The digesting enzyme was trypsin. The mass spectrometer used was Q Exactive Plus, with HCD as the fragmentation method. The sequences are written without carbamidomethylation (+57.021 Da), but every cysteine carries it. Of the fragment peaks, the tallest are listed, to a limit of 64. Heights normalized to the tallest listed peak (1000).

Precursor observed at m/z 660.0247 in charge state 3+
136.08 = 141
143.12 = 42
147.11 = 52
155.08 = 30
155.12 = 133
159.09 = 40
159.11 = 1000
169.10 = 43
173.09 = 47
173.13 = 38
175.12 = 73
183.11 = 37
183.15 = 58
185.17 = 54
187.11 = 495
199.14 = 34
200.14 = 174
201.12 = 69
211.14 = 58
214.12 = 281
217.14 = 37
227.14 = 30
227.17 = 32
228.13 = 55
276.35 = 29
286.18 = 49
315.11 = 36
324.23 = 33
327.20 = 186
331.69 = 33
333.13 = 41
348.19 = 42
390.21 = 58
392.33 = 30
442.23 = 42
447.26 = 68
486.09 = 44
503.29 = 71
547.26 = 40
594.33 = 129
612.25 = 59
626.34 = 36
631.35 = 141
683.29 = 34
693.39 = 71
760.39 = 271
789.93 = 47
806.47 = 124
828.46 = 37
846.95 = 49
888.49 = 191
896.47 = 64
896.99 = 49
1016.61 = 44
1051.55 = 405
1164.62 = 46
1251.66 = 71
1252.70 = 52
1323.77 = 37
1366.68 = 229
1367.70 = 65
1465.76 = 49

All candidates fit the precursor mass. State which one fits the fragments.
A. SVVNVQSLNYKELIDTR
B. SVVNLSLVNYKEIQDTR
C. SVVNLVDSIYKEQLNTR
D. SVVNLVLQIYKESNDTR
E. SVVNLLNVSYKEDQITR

Option C: SVVNLVDSIYKEQLNTR.

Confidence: 99%
Annotated peaks: immonium Y (136.08), a(2)+ (159.11), b(2)-H2O+ (169.10), int(SI-CO) (173.13), y(1)+ (175.12), int(SI-H2O) (183.11), b(2)+ (187.11), int(VV) (199.14), int(NL-CO) (200.14), int(SI) (201.12), int(VN) (214.12), int(NL) (228.13), b(3)+ (286.18), int(VNL) (327.20), y(3)+ (390.21), y(4)+ (503.29), y(10)++ (626.34), y(5)+ (631.35), y(6)+ (760.39), y(13)++ (789.93), y(14)++ (846.95), y(7)+ (888.49), y(15)++ (896.47), y(8)+ (1051.55), y(9)+ (1164.62), y(10)+ (1251.66), y(11)+ (1366.68), y(12)+ (1465.76)